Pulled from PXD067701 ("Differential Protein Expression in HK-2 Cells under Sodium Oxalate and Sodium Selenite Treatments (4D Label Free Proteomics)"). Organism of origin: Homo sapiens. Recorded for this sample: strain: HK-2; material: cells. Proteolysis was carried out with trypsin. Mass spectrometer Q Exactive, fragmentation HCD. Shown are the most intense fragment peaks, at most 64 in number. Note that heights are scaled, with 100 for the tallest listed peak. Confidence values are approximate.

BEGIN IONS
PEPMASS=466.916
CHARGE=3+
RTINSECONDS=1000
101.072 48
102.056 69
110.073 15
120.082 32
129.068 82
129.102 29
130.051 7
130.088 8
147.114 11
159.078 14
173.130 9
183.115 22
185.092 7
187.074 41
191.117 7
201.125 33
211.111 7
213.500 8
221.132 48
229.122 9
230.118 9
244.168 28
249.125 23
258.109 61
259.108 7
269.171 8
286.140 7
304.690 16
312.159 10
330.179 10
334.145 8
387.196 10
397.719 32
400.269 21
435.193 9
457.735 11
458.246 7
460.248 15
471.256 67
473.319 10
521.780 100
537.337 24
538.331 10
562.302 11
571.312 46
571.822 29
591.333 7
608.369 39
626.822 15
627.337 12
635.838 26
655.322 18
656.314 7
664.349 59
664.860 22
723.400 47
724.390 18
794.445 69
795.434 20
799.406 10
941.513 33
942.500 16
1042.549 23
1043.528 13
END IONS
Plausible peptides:
1) AGEVTFADAHRPK | firm
Mods: none | Molecular formula: C61H95N19O19 | Share of listed intensity explained: 81% | Precursor neutral mass: 1397.726 Da | Specificity: one end was not made by the enzyme | Order not shown by the fragments: none
Identified fragments:
101.07 a2
102.06 imm(E)
110.07 imm(H)
120.08 imm(F)
129.07 b2
129.10 y1-H2O
130.09 y1-NH3
147.11 y1
159.08 internal GE-CO
173.13 internal VT-CO
183.12 internal VT-H2O
187.07 internal GE
201.13 internal VT
211.11 internal EV-H2O
221.13 internal TF-CO
229.12 internal EV
230.12 a3
244.17 y2
249.13 internal TF
258.11 b3
269.17 y4 2+
304.69 y5 2+
334.15 internal FAD
397.72 y7 2+
400.27 y3
435.19 internal TFAD
471.26 y8 2+
521.78 y9 2+
537.34 y4
562.30 y10-H2O 2+
571.31 y10 2+
591.33 y5-NH3
608.37 y5
626.82 y11-H2O 2+
635.84 y11 2+
664.35 y12 2+
723.40 y6
794.45 y7
941.51 y8
1042.55 y9